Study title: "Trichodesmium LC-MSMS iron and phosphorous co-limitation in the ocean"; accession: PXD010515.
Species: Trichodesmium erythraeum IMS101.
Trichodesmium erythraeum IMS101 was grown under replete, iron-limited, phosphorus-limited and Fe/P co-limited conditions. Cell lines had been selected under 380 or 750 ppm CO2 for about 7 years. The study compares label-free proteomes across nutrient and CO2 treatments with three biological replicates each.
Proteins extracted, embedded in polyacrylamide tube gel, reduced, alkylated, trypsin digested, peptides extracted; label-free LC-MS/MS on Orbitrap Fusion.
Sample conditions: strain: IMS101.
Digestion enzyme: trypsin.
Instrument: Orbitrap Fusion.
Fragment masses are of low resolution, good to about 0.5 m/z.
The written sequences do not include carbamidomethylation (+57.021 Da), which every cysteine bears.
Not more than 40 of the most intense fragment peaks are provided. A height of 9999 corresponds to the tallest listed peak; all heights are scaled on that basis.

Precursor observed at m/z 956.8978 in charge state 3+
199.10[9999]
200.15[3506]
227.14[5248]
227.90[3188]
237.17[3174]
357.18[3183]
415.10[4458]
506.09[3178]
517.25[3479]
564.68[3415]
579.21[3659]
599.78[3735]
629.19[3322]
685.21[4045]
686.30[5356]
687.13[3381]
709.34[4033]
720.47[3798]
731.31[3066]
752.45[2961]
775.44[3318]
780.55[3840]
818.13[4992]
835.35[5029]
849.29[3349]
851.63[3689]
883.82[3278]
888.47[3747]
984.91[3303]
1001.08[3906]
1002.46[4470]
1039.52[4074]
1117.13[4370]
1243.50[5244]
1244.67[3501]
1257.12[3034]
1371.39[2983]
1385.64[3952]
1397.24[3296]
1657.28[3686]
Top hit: IILANNLNIYDILAADKIIATVTAIAK (confidence 0.90)
Chemical formula: C132H226N32O38
Mass error: -0.7 ppm
Bonds covered: 5 of 26
From protein: Large ribosomal subunit protein uL4 (rplD, Q110A8)
Location: 177-203
Protein's organism: Trichodesmium erythraeum
What each peak is:
199.10	a2
227.14	b2
1243.50	y12
1002.46	y19^2
1385.64	y14
1244.67	y12 M+1
752.45	b7